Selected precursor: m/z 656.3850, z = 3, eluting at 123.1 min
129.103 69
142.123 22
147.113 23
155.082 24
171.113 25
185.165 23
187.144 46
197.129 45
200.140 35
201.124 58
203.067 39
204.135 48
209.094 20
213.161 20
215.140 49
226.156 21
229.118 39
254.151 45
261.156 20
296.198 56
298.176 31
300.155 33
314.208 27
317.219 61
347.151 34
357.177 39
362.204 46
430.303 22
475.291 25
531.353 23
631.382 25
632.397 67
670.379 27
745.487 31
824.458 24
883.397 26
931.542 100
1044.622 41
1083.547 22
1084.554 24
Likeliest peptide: ITVIDQPGVLGEITTILGK
Estimated probability: 0.99
Lower-ranked matches: none
Molecular formula: C89H155N21O28
Calculated monoisotopic mass: 1966.1350 Da
Error: -1.0 ppm
Explained intensity: 70%
Cleavages seen: 13 of 18
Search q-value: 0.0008
Order not shown by the fragments: I1-T2, I4-Q6, P7-G8, G11-E12
Peak identities:
129.103 69 y1-H2O
142.123 22 n/a
147.113 23 y1
155.082 24 int PG
171.113 25 int LG
185.165 23 int VI-CO
187.144 46 a2
197.129 45 b2-H2O
200.140 35 n/a
201.124 58 int TV
203.067 39 n/a
204.135 48 y2
209.094 20 n/a
213.161 20 int VI
215.140 49 b2
226.156 21 n/a
229.118 39 n/a
254.151 45 int PGV
261.156 20 n/a
296.198 56 b3-H2O
298.176 31 n/a
300.155 33 int LGE
314.208 27 b3
317.219 61 y3
347.151 34 n/a
357.177 39 int IDQ
362.204 46 n/a
430.303 22 y4
475.291 25 n/a
531.353 23 y5
631.382 25 n/a
632.397 67 y6
670.379 27 b6
745.487 31 y7
824.458 24 b8
883.397 26 n/a
931.542 100 y9
1044.622 41 y10
1083.547 22 n/a
1084.554 24 n/a
Another precursor seems to contribute: DLGIHSEMISDGVVELVEAGVITNK (4+, m/z 657.09): b2 229.118, y2 261.156, y3 362.204, y4 475.291, y6 631.382, b8 883.397

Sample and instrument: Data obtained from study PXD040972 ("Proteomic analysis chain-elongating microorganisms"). Cleavage enzyme: trypsin. Acquisition: HCD on Q Exactive.